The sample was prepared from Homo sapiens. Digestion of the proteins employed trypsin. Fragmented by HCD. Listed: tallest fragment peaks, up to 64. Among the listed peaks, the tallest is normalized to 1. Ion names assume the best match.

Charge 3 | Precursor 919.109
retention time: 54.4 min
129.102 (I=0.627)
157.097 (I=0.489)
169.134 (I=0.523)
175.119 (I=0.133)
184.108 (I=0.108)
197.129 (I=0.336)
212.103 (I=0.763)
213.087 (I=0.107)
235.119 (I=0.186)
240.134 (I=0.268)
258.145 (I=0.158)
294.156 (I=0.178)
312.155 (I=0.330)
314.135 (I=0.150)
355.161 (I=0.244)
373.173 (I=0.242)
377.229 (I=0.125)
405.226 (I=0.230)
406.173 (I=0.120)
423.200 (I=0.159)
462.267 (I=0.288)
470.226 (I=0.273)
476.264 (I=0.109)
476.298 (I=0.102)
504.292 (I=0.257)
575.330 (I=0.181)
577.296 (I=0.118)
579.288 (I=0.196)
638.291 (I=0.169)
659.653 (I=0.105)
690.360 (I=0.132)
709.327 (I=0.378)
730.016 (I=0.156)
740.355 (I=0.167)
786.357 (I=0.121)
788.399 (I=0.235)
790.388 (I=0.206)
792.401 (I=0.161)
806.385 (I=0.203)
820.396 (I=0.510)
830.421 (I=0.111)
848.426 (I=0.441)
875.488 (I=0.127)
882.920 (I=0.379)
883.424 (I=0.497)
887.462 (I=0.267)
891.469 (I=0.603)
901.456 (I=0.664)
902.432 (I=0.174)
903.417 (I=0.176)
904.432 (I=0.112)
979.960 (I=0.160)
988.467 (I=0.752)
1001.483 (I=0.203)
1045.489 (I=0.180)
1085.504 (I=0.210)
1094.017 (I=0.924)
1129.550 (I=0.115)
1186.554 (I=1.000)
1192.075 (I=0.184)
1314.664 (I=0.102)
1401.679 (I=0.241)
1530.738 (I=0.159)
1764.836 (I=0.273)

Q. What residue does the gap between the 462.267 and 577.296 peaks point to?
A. Observed 115.029, residue mass 115.027, matched to aspartate (D).

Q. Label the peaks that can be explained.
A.
129.102 → a1
157.097 → b1
169.134 → internal PV-28
175.119 → y1
184.108 → internal PN-28
197.129 → internal PV
212.103 → internal PN
213.087 → internal DP
235.119 → internal PH
240.134 → b2-18
258.145 → b2
312.155 → internal DPV
314.135 → internal TDP
355.161 → b3-18
373.173 → b3
423.200 → internal PNPN
462.267 → y4
470.226 → b4
577.296 → y5
579.288 → internal PHESK
740.355 → y6
882.920 → y14(2+)
883.424 → y14(2+) M+1
903.417 → y7
979.960 → y16-17(2+)
988.467 → y16(2+)
1045.489 → y17(2+)
1085.504 → y18-17(2+)
1094.017 → y18(2+)
1186.554 → y9
1192.075 → y20(2+)
1401.679 → y11
1764.836 → y14

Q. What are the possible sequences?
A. (carb)-LTDPVPNPNPHESKPWYYDSLSR
Chance of being right: 0.99
Lower-ranked matches: nothing close

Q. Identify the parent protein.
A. 1-phosphatidylinositol 4,5-bisphosphate phosphodiesterase gamma-2 (PLCG2, P16885), residues 631 to 653.

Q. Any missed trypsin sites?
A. No missed cleavages.